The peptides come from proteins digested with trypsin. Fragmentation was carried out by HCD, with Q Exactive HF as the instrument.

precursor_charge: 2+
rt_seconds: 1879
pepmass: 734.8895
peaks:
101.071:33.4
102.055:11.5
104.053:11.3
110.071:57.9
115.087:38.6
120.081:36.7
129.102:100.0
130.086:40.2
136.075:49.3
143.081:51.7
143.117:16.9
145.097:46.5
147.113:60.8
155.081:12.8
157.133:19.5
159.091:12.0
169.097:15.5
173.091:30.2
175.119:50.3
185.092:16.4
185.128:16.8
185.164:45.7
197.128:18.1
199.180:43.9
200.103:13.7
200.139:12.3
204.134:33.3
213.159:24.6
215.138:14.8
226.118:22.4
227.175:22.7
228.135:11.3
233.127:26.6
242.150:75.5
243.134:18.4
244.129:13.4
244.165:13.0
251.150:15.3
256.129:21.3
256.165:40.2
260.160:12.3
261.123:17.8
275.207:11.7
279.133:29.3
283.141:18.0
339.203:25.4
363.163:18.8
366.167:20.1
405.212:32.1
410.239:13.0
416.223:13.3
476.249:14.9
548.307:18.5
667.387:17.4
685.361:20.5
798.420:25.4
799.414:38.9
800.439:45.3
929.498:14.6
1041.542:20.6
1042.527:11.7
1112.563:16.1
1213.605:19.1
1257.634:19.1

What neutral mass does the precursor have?
First m/z − 1.00728, then × 2: 1467.764 Da.

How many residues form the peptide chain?
The peptide is 14 residues long.

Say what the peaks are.
- 129.102: y1-H2O
- 147.113: y1
- 110.071: imm(H)
- 143.081: b1
- 256.165: b2
- 130.086: y1-NH3
- 115.087: a1
- 204.134: y2
- 339.203: b3-H2O
- 685.361: y7
- 1213.605: y12
- 548.307: y6
- 1112.563: y11
- 410.239: b4-H2O
- 102.055: imm(E)

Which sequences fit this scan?
[Carbamyl]-VLTANELHSGTVGK [85%]; another sequence or form [15%]

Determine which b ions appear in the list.
b1 and b2.

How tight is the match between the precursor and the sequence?
Calculation gives m/z 734.8914, hence an error of -2.5 ppm.

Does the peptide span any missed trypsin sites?
The peptide contains none.